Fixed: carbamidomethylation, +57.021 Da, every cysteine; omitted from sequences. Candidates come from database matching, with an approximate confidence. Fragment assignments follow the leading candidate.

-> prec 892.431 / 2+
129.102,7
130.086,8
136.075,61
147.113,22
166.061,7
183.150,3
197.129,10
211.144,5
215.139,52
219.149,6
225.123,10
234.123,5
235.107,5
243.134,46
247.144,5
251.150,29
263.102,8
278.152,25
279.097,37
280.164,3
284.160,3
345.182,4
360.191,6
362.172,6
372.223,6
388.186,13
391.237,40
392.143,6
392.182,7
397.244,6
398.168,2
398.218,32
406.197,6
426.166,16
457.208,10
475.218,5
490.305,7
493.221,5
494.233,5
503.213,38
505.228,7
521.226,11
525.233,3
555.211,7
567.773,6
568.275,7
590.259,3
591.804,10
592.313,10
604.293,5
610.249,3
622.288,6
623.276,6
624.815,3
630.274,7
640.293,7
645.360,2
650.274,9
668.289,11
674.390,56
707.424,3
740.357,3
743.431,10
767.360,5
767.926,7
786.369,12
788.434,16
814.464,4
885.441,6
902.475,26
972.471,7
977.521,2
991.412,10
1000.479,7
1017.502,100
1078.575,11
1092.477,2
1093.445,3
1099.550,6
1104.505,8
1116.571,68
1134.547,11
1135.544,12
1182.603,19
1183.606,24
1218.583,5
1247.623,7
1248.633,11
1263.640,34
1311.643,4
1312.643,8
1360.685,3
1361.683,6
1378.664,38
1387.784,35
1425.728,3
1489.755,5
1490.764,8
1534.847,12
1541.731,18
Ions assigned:
  1017.502 y9
  1116.571 y10
  136.075 Imm-Y
  674.390 y6
  215.139 a2
  243.134 b2
  391.237 y3
  1378.664 y12
  503.213 b4-H2O
  279.097 internal YD
  1263.640 y11
  902.475 y8
  278.152 y2
  147.113 y1
  1541.731 y13
  426.166 internal YDF
  788.434 y7
  388.186 b3-H2O
  521.226 b4
  668.289 b5
  225.123 b2-H2O
  263.102 internal DF
  130.086 y1-NH3
  490.305 y4
  129.102 y1-H2O
  1000.479 y9-NH3
  392.182 internal LYD
  640.293 a5
  362.172 internal DFV
  397.244 internal PSVL
  406.197 b3
  885.441 y8-NH3
  1099.550 y10-NH3
  219.149 internal FV-CO
  767.360 b6
  247.144 internal FV
  235.107 internal DF-CO
  525.233 internal YDFV
  1093.445 b9-NH3
  284.160 internal PSV
Proposed peptide: ELYDFVDNNPSVLMK
Match confidence: 99%
Modified residues: none
Chemical formula: C80H122N18O26S
Share of listed intensity explained: 64%
Bond coverage: 12 of 14
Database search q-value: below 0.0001
Protein match: Acetyl-CoA hydrolase (NEZAVI_LOCUS13281, A0A9P0HMW4)
Location: 322-336
Species: Nezara viridula
Residues whose order the peaks leave open: E1-L2, P10-S11
Probably mixed in: IHFPLVTYAPVISAEK (2+, m/z 893.00): b2 251.150, b3 398.218, b6 707.424, y7 743.431, y8 814.464, y10 1078.575, y13 1387.784, y14 1534.847

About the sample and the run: This sample is of Nezara viridula origin. The protease here was trypsin. Acquisition was done on Q Exactive Plus.